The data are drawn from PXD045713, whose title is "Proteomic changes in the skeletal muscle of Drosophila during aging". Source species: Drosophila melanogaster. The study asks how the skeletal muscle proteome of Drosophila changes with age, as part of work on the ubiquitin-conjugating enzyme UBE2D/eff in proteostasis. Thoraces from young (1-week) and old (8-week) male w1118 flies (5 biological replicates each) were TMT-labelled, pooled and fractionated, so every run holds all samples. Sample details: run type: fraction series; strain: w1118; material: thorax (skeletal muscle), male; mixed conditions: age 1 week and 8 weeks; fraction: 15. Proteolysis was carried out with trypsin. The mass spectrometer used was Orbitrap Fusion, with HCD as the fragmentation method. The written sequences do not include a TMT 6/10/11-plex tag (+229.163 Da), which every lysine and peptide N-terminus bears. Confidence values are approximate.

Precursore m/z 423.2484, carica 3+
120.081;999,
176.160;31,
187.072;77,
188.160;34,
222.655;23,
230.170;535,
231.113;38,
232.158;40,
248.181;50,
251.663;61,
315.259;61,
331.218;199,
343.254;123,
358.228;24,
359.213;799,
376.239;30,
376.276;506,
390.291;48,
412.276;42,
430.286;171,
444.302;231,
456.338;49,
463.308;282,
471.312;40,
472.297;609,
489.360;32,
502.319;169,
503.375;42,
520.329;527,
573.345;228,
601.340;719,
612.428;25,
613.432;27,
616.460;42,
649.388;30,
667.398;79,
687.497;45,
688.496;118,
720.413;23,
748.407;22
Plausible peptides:
1. EIEFGSK	99%
Modified residues: only the fixed ones; Molecular formula: C52[13C]8H96N10[15N]2O17; Theoretical neutral mass: 1266.7225 Da; Precursor error: +0.6 ppm; Bond coverage: 6 of 6; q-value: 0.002; Measured neutral mass: 1266.723 Da
Peak labels:
120.081: F immonium
230.170: intact tag
232.158: y(2)(2+)
251.663: y(3)-H2O(2+)
331.218: a(1)
359.213: b(1)
376.276: y(1)
444.302: a(2)
463.308: y(2)
472.297: b(2)
502.319: y(3)-H2O
520.329: y(3)
573.345: a(3)
601.340: b(3)
649.388: y(4)-H2O
667.398: y(4)
720.413: a(4)
748.407: b(4)